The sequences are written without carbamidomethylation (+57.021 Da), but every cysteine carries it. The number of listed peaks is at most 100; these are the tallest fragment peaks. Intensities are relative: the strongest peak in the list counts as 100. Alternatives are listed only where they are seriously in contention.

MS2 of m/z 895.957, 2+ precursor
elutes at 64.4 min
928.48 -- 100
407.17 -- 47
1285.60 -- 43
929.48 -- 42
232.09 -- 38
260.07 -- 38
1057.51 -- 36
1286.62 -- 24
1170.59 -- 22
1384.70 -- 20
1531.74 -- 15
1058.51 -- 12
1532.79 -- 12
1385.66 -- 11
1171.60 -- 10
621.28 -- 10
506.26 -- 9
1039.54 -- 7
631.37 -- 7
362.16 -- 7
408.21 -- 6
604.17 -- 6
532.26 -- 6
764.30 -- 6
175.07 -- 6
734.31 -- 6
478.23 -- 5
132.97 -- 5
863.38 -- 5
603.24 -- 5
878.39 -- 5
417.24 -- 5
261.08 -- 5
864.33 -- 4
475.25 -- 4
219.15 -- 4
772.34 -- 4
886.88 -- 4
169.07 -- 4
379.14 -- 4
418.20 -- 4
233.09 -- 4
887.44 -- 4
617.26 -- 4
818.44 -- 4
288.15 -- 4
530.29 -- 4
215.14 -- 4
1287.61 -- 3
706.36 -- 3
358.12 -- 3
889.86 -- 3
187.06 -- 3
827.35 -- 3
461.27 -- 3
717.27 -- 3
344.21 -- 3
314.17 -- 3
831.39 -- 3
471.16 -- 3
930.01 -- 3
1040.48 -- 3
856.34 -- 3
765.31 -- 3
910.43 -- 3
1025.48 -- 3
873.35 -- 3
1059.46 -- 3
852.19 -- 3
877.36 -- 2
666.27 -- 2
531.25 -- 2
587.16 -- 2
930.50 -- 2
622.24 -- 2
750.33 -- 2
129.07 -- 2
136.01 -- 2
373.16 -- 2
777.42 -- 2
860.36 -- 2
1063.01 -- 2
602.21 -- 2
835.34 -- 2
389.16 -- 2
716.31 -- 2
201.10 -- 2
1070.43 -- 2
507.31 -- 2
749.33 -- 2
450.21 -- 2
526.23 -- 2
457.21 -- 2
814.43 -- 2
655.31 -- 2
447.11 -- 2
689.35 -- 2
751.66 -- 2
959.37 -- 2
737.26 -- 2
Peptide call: CVFVDLEPTVIDEVR
Probability correct: 0.99
Mods: only the fixed ones
Neutral mass: 1789.899 Da
Peak assignments: y8 (928.48), b3 (407.17), y11 (1285.60), y8 13C (929.48), a2 (232.09), b2 (260.07), y9 (1057.51), y11 13C (1286.62), y10 (1170.59), y12 (1384.70), y13 (1531.74), y9 13C (1058.51), y13 13C (1532.79), y12 13C (1385.66), y10 13C (1171.60), b5 (621.28), b4 (506.26), y9-H2O (1039.54), y5 (631.37), b3 13C (408.21), y1 (175.07), b6 (734.31), a4 (478.23), a1 (132.97), b7 (863.38), b5-H2O (603.24), a3 (379.14), a6 (706.36), y7 (831.39), y8-H2O (910.43), b5 13C (622.24), a7 (835.34), b3-H2O (389.16), b6-H2O (716.31), b4 13C (507.31), y7-NH3 (814.43)

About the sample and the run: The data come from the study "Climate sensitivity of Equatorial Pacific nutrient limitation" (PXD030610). Conditions of this sample: organism: marine plankton community; material: filtered near-surface seawater particles. Digestion of the proteins employed trypsin. The instrument in this experiment was Orbitrap Fusion. Expect fragment mass errors of up to 0.5 m/z.